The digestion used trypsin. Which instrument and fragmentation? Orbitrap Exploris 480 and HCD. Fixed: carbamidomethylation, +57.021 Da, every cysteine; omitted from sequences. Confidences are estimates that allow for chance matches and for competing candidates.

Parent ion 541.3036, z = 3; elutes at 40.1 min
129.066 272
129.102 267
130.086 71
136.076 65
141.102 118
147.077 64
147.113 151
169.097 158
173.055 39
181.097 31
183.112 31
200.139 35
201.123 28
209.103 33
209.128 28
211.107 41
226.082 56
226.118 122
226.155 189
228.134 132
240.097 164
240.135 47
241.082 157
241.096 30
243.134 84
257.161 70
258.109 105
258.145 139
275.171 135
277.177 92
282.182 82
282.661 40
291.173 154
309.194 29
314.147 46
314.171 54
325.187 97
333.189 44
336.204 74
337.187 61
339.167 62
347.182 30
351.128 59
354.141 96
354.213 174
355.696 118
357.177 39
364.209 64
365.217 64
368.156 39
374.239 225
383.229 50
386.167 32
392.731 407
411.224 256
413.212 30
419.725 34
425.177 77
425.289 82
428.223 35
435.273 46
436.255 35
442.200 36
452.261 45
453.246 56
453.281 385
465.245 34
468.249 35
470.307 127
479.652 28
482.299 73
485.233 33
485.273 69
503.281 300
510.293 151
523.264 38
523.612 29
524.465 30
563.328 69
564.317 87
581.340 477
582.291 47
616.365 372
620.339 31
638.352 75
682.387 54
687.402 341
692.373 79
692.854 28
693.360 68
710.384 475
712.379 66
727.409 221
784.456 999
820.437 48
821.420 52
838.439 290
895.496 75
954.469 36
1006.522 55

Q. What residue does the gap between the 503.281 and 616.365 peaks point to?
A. Spacing 113.084 -> leucine or isoleucine (L/I), residue mass 113.084.

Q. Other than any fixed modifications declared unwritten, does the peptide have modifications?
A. No, nothing to report.

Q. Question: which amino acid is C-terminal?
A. K = lysine.

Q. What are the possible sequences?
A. KPQVQEQPAIEVQK
Estimated confidence: 99%

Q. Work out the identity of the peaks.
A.
  147.113 y1
  275.171 y2
  374.239 y3
  503.281 y4
  616.365 y5
  687.402 y6
  784.456 y7
  392.731 y7²⁺
  226.155 b2
  354.213 b3
  453.281 b4
  581.340 b5
  291.173 b5²⁺
  710.384 b6
  355.696 b6²⁺
  838.439 b7
  419.725 b7²⁺
  468.249 b8²⁺
  1006.522 b9
  129.102 y1-H2O
  130.086 y1-NH3
  257.161 y2-H2O
  258.145 y2-NH3
  485.273 y4-H2O
  209.128 b2-NH3
  336.204 b3-H2O
  337.187 b3-NH3
  169.097 b3-NH3²⁺
  435.273 b4-H2O
  436.255 b4-NH3
  563.328 b5-H2O
  564.317 b5-NH3
  282.661 b5-NH3²⁺
  692.373 b6-H2O
  693.360 b6-NH3
  347.182 b6-NH3²⁺
  820.437 b7-H2O
  821.420 b7-NH3
  425.289 a4
  682.387 a6
  200.139 int QV-CO
  226.118 int PQ
  228.134 int QV
  240.097 int QE-H2O
  243.134 int IE
  258.109 int QE
  282.182 int PAI
  314.171 int AIE
  325.187 int PQV
  339.167 int VQE-H2O
  357.177 int VQE
  368.156 int QEQ-H2O
  386.167 int QEQ
  411.224 int PAIE
  453.246 int PQVQ
  485.233 int QVQE
  510.293 int PAIEV
  582.291 int PQVQE
  638.352 int PAIEVQ

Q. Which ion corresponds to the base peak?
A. m/z 784.456 is assigned as y7, that is, the last 7 residues (PAIEVQK), charge 1+.

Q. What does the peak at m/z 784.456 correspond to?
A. For m/z 784.456, the assignment is y7: the last 7 residues (PAIEVQK), charge 1+.